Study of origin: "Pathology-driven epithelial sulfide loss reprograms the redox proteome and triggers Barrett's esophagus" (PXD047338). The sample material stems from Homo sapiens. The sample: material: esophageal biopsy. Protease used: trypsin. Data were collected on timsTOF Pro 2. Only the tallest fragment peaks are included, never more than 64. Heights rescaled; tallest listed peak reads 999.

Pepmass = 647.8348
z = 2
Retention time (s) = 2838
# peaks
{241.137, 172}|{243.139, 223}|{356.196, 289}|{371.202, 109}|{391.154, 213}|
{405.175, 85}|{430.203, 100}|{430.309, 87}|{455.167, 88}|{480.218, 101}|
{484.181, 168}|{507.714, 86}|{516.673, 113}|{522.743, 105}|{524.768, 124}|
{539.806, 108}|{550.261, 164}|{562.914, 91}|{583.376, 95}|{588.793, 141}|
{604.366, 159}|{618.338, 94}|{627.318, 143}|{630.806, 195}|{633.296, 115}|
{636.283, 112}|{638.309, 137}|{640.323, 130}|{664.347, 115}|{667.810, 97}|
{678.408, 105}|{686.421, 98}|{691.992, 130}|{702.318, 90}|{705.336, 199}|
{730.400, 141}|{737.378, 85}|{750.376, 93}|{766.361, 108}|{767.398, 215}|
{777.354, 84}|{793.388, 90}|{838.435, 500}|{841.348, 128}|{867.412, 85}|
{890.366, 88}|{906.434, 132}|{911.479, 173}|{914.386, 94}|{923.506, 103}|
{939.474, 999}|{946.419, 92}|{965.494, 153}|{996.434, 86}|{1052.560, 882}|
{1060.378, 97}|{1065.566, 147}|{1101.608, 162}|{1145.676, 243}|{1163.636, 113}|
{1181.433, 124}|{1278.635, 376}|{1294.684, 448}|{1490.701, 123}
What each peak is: 939.474 y_9; 1052.560 y_10; 838.435 y_8; 356.196 b_3; 767.398 y_7; 604.366 y_6; 750.376 y_7-NH3; 946.419 b_9-H2O; 430.309 y_4
Match: NQLTAM(diox)SSVLAK (highly likely)
Calculated mass: 1293.6599 Da | Error: -3.7 ppm | Cleavages seen: 6 of 11 | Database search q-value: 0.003